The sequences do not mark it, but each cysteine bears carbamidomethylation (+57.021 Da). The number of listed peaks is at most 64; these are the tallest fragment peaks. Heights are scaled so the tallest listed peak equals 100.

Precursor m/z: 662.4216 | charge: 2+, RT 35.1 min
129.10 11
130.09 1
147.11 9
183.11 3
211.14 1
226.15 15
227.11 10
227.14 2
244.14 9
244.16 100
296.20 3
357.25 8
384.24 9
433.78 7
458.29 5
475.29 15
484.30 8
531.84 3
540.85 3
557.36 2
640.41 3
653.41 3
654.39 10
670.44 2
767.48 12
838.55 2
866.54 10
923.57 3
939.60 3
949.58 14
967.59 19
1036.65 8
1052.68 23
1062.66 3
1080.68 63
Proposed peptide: SRPLTVIVTLPK (0.99)
Formula: C61H110N16O16
Calculated mass: 1322.8286 Da
Mass error: +0.1 ppm
Share of listed intensity explained: 94%
Backbone bonds with an ion: 7 of 11
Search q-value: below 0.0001
Species: Nezara viridula
Residues whose order the peaks leave open: S1-R2, P3-V6
Annotation: y1-H2O 129.10; y1-NH3 130.09; y1 147.11; internal PL 211.14; y2-H2O 226.15; b2-NH3 227.11; y2-NH3 227.14; b2 244.14; y2 244.16; y3 357.25; b7(2+) 384.24; b8(2+) 433.78; y4 458.29; b9-H2O(2+) 475.29; b9(2+) 484.30; b10-H2O(2+) 531.84; y5 557.36; parent-H2O(2+) 653.41; b6 654.39; y6 670.44; b7 767.48; a8 838.55; b8 866.54; a9 939.60; b9-H2O 949.58; b9 967.59; a10 1052.68; b10-H2O 1062.66; b10 1080.68

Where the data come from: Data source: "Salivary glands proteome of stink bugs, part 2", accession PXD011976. Sampled organism(s): Nezara viridula. Experimental condition: material: salivary glands; sex and stage: mature female; extract: soluble protein extract, trypsin digest. Protein digestion was performed with trypsin. Data acquired on Q Exactive Plus.